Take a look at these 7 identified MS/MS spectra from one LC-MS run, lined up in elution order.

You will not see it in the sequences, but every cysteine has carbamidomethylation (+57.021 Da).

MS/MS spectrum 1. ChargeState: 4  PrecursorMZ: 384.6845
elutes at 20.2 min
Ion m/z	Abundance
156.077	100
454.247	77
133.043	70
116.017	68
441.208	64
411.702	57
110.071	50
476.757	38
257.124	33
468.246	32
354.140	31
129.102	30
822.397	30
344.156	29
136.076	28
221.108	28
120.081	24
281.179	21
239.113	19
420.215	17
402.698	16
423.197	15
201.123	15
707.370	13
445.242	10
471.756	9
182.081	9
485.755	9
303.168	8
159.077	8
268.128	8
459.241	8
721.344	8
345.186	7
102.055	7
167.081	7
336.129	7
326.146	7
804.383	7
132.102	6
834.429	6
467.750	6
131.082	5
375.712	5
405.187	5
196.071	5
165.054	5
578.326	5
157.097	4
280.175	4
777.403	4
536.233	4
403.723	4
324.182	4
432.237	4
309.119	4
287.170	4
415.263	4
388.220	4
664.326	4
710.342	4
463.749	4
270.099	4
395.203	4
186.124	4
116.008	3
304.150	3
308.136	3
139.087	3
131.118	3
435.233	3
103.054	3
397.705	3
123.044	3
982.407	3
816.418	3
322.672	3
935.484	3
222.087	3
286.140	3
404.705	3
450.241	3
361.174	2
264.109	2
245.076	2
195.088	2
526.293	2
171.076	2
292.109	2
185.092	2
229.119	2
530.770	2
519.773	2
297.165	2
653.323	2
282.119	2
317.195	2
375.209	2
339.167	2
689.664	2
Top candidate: TGKKYEDICPSTH
Estimated probability: 99%
Not ruled out: none in contention
Error: +0.2 ppm; Intensity explained: 57%; Bonds covered: 11 of 12; Precursor neutral mass: 1534.709 Da; Cleavage: one end was not made by the enzyme
Peak identities: y1 (156.077) | y2 (257.124) | y3 (344.156) | y4 (441.208) | y4 2+ (221.108) | b2 (159.077) | b3 (287.170) | b4 (415.263) | b5 (578.326) | b6 (707.370) | b7 (822.397) | b7 2+ (411.702) | b8 (935.484) | b8 2+ (468.246) | y2-H2O (239.113) | y3-H2O (326.146) | y4-H2O (423.197) | b6-H2O 2+ (345.186) | b7-H2O (804.383) | b7-H2O 2+ (402.698) | b8-H2O 2+ (459.241) | a2 (131.082) | int PS-CO (157.097) | int PS-H2O (167.081) | int PS (185.092) | int GK (186.124) | int DI-CO (201.123) | int DI (229.119) | int ED (245.076) | int PST-H2O (268.128) | int PST (286.140) | int KYED (536.233) | immonium E (102.055) | immonium H (110.071) | immonium C(cam) (133.043) | immonium Y (136.076)

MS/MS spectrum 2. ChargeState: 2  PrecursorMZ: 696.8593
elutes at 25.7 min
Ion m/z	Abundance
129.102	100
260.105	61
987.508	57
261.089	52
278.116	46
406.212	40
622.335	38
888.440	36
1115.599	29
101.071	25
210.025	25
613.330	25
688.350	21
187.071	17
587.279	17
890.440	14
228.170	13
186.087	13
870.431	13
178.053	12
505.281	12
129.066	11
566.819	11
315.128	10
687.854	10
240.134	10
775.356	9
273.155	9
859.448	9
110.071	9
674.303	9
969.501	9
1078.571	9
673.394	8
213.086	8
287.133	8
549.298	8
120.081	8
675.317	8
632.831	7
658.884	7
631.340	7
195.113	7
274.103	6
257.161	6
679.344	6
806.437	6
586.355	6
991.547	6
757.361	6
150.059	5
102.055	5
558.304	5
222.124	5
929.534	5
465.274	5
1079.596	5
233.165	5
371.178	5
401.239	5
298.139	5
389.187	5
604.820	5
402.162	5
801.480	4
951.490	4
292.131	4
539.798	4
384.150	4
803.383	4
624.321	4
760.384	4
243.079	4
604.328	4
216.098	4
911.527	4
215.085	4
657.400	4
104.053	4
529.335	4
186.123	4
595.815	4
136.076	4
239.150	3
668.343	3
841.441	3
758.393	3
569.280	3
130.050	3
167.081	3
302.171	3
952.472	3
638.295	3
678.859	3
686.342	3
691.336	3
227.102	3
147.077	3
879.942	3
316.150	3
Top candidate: GAGESGKSTIVKQM
Estimated probability: 99%
Not ruled out: none in contention
Error: -2.7 ppm; Intensity explained: 64%; Bonds covered: 12 of 13; Precursor neutral mass: 1391.704 Da; Cleavage: one end was not made by the enzyme
Peak identities: y1 (150.059) | y2 (278.116) | y3 (406.212) | y4 (505.281) | y7 (806.437) | y9 (991.547) | y10 (1078.571) | y10 2+ (539.798) | y11 2+ (604.328) | y12 2+ (632.831) | y13 2+ (668.343) | b2 (129.066) | b3 (186.087) | b4 (315.128) | b5 (402.162) | b7 (587.279) | b8 (674.303) | b9 (775.356) | b10 (888.440) | b11 (987.508) | b12 (1115.599) | b12 2+ (558.304) | b13 2+ (622.335) | y2-H2O (260.105) | y2-NH3 (261.089) | y3-NH3 (389.187) | y11-NH3 2+ (595.815) | y12-NH3 2+ (624.321) | b5-H2O (384.150) | b10-H2O (870.431) | b11-H2O (969.501) | b12-H2O 2+ (549.298) | b13-H2O 2+ (613.330) | a2 (101.071) | a4 (287.133) | precursor-H2O 2+ (687.854) | precursor-NH3 2+ (688.350) | int GK (186.123) | int GE (187.071) | int VK (228.170) | int KQ (257.161) | int SGK (273.155) | int GES (274.103) | int STI (302.171) | int STIV (401.239) | immonium E (102.055) | immonium M (104.053)

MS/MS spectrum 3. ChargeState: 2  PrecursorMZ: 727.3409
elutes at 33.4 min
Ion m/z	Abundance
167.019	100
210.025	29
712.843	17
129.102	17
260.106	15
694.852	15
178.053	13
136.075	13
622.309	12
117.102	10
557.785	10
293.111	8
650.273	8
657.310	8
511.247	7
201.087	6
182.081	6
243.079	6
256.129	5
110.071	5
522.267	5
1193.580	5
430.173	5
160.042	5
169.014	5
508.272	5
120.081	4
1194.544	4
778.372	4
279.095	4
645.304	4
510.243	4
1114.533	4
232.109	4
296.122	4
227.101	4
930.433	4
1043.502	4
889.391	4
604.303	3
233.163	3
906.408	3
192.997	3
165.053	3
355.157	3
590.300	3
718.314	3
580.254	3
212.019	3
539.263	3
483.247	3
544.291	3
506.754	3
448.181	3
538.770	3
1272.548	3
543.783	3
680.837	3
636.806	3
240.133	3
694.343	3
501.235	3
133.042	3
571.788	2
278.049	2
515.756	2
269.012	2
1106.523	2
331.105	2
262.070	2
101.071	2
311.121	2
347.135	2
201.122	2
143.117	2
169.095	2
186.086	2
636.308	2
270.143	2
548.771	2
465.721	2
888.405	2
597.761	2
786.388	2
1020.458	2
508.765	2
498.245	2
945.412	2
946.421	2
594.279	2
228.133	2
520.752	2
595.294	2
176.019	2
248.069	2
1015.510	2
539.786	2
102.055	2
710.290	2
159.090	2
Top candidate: VCSTVQKPDAANY via the M+1 peak
Estimated probability: 99%
Not ruled out: none in contention
Intensity explained: 18%; Bonds covered: 7 of 12; Precursor neutral mass: 1452.667 Da (M+1 peak)
Peak identities: y1 (182.081) | y2 (296.122) | y6 (650.273) | y7 (778.372) | y11 (1193.580) | b2 (260.106) | b3 (347.135) | b4 (448.181) | b12 2+ (636.308) | y2-NH3 (279.095) | y8-H2O (888.405) | y8-NH3 (889.391) | b4-H2O (430.173) | b6-H2O (657.310) | b7-NH3 (786.388) | a2 (232.109) | immonium Q (101.071) | immonium C(cam) (133.042) | immonium Y (136.075) | b12 2+ isotope (636.806)

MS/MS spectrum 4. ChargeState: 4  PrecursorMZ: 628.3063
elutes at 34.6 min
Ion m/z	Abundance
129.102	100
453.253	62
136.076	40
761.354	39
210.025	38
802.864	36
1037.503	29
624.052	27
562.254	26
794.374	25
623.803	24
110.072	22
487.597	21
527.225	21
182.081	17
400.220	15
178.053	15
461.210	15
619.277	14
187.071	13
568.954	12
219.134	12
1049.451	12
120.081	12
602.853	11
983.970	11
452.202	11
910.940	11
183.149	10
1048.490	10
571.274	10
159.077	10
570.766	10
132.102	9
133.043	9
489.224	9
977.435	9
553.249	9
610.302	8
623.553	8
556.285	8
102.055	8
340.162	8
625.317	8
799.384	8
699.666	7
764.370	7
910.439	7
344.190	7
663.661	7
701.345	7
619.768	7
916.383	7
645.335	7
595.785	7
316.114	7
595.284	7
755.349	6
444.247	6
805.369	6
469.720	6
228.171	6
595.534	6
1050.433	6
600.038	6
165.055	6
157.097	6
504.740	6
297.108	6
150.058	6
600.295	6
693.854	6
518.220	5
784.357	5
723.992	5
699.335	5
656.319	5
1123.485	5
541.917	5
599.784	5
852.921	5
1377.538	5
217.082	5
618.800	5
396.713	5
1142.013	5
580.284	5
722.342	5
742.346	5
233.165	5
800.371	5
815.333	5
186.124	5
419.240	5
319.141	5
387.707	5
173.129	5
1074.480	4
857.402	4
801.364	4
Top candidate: KVGEEFDEDNRGLDNRKCKSL via the M+1 peak
Estimated probability: 99%
Not ruled out: none in contention
Intensity explained: 36%; Bonds covered: 11 of 20; Precursor neutral mass: 2509.196 Da (M+1 peak)
Peak identities: y1 (132.102) | y2 (219.134) | y7 2+ (453.253) | y12 3+ (487.597) | y14 2+ (852.921) | y14 3+ (568.954) | y15 2+ (910.439) | y16 2+ (983.970) | y16 3+ (656.319) | y17 2+ (1048.490) | y17 3+ (699.335) | y18 3+ (742.346) | y19 3+ (761.354) | y20 3+ (794.374) | b2 (228.171) | b7 (805.369) | b9 (1049.451) | b14 2+ (802.864) | b19 3+ (764.370) | y7-H2O 2+ (444.247) | precursor-H2O 4+ (623.553) | precursor-NH3 4+ (623.803) | int GEE (316.114) | immonium E (102.055) | immonium F (120.081) | immonium C(cam) (133.043) | precursor-NH3 4+ isotope (624.052) | y17 3+ isotope (699.666) | y15 2+ isotope (910.940)

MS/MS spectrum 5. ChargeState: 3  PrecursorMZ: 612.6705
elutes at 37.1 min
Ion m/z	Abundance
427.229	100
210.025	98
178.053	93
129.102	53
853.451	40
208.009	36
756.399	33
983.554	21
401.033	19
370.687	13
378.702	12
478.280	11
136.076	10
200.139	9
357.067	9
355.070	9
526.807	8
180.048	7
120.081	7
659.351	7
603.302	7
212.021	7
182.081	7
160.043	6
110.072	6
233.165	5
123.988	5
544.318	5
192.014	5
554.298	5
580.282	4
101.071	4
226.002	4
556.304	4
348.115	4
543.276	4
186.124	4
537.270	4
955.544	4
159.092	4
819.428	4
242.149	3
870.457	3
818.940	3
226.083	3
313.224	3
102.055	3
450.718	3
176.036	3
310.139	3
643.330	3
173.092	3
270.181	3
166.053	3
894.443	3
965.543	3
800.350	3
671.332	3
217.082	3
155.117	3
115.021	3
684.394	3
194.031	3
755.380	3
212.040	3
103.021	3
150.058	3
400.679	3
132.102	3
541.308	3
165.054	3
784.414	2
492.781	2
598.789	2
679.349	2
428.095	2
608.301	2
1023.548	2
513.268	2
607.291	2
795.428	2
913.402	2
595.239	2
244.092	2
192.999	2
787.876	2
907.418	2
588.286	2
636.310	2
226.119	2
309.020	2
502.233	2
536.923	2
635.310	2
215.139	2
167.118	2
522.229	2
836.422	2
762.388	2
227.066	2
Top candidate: AKIQDKEGIPPDQQRL
Estimated probability: 99%
Not ruled out: none in contention
Error: -0.2 ppm; Intensity explained: 32%; Bonds covered: 11 of 15; Precursor neutral mass: 1834.990 Da; Cleavage: one end was not made by the enzyme
Peak identities: y1 (132.102) | y4 (544.318) | y5 (659.351) | y6 (756.399) | y6 2+ (378.702) | y7 (853.451) | y7 2+ (427.229) | y9 (1023.548) | y13 2+ (762.388) | y14 2+ (818.940) | b2 (200.139) | b3 (313.224) | b5 (556.304) | b6 (684.394) | b8 (870.457) | b9 (983.554) | y7-NH3 (836.422) | b7-H2O (795.428) | b9-H2O (965.543) | int PPD (310.139) | immonium Q (101.071) | immonium E (102.055)

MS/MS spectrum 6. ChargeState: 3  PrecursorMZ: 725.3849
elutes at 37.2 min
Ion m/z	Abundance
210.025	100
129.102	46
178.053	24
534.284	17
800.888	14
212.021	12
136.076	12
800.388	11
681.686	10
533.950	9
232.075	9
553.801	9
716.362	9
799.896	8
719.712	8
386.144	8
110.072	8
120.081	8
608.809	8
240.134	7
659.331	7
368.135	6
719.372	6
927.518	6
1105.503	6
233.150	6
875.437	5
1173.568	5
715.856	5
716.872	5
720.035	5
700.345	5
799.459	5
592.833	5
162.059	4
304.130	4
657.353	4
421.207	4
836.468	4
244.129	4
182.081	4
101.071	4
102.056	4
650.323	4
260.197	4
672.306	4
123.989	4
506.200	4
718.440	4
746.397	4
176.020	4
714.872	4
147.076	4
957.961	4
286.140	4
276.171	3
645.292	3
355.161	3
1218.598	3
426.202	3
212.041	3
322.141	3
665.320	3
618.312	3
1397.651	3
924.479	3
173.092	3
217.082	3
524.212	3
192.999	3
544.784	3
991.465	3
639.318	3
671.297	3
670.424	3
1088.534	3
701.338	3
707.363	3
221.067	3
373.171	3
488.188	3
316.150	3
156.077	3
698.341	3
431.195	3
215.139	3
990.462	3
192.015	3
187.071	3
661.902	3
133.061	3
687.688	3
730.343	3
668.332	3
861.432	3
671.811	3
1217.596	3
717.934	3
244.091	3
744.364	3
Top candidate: RIISSIEQKEEN(deam)KGGEDKL
Estimated probability: 90%
Not ruled out: none in contention
Error: +4.7 ppm; Intensity explained: 15%; Bonds covered: 8 of 18; Precursor neutral mass: 2173.133 Da
Peak identities: y2 (260.197) | y6 (618.312) | y7 (746.397) | y8 (861.432) | y9 (990.462) | b6 (670.424) | b7 (799.459) | b8 (927.518) | b10 2+ (592.833) | b11 2+ (657.353) | b12 2+ (714.872) | b17 2+ (957.961) | y14-H2O 2+ (800.388) | y14-NH3 2+ (800.888) | precursor-H2O 3+ (719.372) | precursor-NH3 3+ (719.712) | immonium Q (101.071) | immonium E (102.056) | y9 isotope (991.465)

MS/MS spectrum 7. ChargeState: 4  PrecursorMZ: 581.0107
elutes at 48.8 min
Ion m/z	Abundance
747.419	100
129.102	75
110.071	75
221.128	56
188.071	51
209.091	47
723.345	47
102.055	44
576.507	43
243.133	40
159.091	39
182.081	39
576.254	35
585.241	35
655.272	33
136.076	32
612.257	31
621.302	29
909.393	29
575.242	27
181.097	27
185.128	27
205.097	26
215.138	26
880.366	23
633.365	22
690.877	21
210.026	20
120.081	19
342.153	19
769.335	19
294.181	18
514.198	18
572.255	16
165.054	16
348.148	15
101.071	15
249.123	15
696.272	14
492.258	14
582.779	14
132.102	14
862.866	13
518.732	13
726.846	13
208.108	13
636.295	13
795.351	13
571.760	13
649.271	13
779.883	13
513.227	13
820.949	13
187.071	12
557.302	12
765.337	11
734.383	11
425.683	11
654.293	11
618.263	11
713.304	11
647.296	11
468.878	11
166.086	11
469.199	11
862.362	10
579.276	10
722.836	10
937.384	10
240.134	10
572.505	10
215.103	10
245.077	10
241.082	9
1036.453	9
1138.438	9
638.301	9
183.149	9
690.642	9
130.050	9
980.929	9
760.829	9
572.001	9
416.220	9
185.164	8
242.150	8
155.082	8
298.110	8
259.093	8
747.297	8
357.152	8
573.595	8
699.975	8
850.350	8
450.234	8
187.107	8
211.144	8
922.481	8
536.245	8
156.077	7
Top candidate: QPLEEGEDEEKVSHQAGDHW via the M+1 peak
Estimated probability: 99%
Not ruled out: none in contention
Intensity explained: 39%; Bonds covered: 13 of 19; Precursor neutral mass: 2320.014 Da (M+1 peak)
Peak identities: y1 (205.097) | y2 (342.153) | y4 (514.198) | y5 (585.241) | y6 (713.304) | y6 2+ (357.152) | y7 (850.350) | y7 2+ (425.683) | y8 (937.384) | y8 2+ (469.199) | y9 (1036.453) | y9 2+ (518.732) | y10 2+ (582.779) | y11 2+ (647.296) | y13 2+ (769.335) | y13 3+ (513.227) | y15 2+ (862.362) | y15 3+ (575.242) | y16 3+ (618.263) | y6-NH3 (696.272) | y6-H2O 2+ (348.148) | y11-H2O 2+ (638.301) | y13-NH3 2+ (760.829) | b2-H2O (208.108) | b2-NH3 (209.091) | b4-H2O (450.234) | b5-H2O (579.276) | b6-H2O (636.295) | b7-H2O (765.337) | b8-H2O (880.366) | b10-H2O (1138.438) | b14-H2O 2+ (795.351) | b18-H2O 2+ (980.929) | a1 (101.071) | precursor-H2O 4+ (576.254) | precursor-NH3 4+ (576.507) | immonium E (102.055) | immonium H (110.071) | immonium W (159.091) | y15 2+ isotope (862.866)

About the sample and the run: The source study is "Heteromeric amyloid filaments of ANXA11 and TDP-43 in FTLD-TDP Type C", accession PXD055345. The origin of the sample is Homo sapiens. The sample: material: prefrontal cortex, sarkosyl-insoluble filament extract; clinical group: FTLD-TDP type C; extract: sarkosyl-insoluble, chymotrypsin digest; fraction: 1. The digesting enzyme was chymotrypsin. Fragment spectra were generated by HCD and measured on Q Exactive Plus.